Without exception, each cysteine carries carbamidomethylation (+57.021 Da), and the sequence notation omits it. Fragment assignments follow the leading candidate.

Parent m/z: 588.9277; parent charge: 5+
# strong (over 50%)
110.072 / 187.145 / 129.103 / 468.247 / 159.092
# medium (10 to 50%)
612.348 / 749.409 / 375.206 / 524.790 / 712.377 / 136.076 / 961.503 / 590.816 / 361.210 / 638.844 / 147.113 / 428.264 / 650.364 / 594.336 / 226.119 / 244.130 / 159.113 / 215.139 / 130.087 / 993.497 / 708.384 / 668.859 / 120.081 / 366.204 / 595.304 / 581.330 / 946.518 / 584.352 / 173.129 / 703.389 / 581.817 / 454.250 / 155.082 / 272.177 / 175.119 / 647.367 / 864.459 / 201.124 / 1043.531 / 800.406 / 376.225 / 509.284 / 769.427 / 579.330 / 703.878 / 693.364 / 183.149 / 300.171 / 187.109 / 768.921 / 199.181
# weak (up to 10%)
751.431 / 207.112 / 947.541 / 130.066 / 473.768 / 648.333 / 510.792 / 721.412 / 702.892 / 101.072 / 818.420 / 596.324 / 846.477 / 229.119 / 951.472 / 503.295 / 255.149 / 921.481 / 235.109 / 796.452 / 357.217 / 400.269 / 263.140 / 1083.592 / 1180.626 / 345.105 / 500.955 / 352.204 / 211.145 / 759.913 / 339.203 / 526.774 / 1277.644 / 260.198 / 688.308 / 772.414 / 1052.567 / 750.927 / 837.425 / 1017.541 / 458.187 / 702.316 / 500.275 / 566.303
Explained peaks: 147.113 y1+; 509.284 y5+; 255.149 y5++; 596.324 y6+; 693.364 y7+; 946.518 y9+; 473.768 y9++; 1180.626 y11+; 590.816 y11++; 668.859 y13++; 712.377 y14++; 768.921 y15++; 428.264 b4+; 612.348 b6+; 749.409 b7+; 375.206 b7++; 468.247 b8++; 524.790 b9++; 581.330 b10++; 638.844 b11++; 702.892 b12++; 129.103 y1-H2O+; 130.087 y1-NH3+; 500.275 y10-H2O++; 581.817 y11-H2O++; 759.913 y15-H2O++; 594.336 b6-H2O+; 366.204 b7-H2O++; 750.927 b13-NH3++; 400.269 a4+; 584.352 a6+; 721.412 a7+; 155.082 int(GP); 173.129 int(LS-CO); 201.124 int(LS); 207.112 int(YA-CO); 226.119 int(AGP); 229.119 int(LD); 235.109 int(YA); 244.130 int(DK); 263.140 int(VY); 272.177 int(WL-CO); 300.171 int(WL); 357.217 int(LDK); 566.303 int(PRPSAG); 110.072 immonium H; 136.076 immonium Y; 159.092 immonium W; 751.431 b13-NH3++ 13C; 769.427 y15++ 13C
Call: RLSAPSHWLLDKLSGVYAPRPSAGPHK
Match probability: 99%
Modified residues: none
Calculated monoisotopic mass: 2939.5882 Da
Mass error: +4.7 ppm
Matched intensity: 63%
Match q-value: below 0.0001
Protein match: 40S ribosomal protein S4 (NCU02181, Q7SE03)
Protein positions: 11-37
Species: Neurospora crassa
Measured neutral mass: 2939.602 Da
Residues whose order the peaks leave open: R1-A4, P5-S6, G15-V16, Y17-A18, P19-R20, A23-H26

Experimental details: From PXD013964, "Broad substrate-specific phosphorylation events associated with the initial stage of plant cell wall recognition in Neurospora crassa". Sample origin: Neurospora crassa. Sample conditions: strain: FGSC 2489; genotype: wild type; medium: Vogel's salts, pre-grown on 2% sucrose; treatment: D-galacturonic acid + L-rhamnose; dose: 1 mM each; time: 2 minute. Proteins were subjected to digestion with trypsin. For these measurements the instrument was Q Exactive.